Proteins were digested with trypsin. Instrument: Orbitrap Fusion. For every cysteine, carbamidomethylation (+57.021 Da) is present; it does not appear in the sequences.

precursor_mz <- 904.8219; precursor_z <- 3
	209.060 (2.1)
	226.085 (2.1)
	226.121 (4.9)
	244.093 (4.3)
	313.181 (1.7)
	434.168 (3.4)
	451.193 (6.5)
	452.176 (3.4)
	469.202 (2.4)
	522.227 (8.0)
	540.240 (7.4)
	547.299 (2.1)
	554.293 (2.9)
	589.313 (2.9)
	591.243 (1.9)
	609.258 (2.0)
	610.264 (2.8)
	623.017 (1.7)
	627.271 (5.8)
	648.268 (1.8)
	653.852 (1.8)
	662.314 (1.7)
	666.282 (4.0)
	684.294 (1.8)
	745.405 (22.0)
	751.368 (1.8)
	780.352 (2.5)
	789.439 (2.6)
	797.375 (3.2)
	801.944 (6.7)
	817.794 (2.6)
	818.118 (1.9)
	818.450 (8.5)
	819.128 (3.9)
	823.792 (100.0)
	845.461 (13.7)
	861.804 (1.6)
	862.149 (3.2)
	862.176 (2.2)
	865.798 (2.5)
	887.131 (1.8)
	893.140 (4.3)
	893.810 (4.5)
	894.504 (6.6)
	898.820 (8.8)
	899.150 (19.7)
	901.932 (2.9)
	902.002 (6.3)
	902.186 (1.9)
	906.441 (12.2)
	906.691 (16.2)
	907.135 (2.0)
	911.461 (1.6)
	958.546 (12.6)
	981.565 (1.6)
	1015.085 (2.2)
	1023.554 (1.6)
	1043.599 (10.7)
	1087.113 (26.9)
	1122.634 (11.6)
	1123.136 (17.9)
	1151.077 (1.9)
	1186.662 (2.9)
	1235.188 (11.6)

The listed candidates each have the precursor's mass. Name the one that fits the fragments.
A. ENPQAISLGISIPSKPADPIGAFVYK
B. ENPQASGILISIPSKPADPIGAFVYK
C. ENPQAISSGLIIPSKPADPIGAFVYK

B. b and y ions matched in the spectrum: 14 for A, 19 for B and 11 for C.

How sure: 0.99
Interpreted peaks: [(244.09, "b_2"), (451.19, "b_4-H2O"), (452.18, "b_4-NH3"), (469.20, "b_4"), (522.23, "b_5-H2O"), (540.24, "b_5"), (554.29, "int. PQASGI"), (589.31, "y_11++"), (609.26, "b_6-H2O"), (627.27, "b_6"), (666.28, "b_7-H2O"), (684.29, "b_7"), (745.41, "y_14++"), (780.35, "b_8-NH3"), (797.38, "b_8"), (801.94, "y_15++"), (823.79, "y_24+++"), (845.46, "y_16++"), (861.80, "y_25+++"), (894.50, "y_8"), (898.82, "prec-H2O+++"), (899.15, "prec-NH3+++"), (902.00, "y_17++"), (958.55, "y_18++"), (1015.09, "y_19++"), (1043.60, "y_20++"), (1087.11, "y_21++"), (1122.63, "y_22++"), (1123.14, "y_22++ isotope"), (1186.66, "y_23++"), (1235.19, "y_24++")]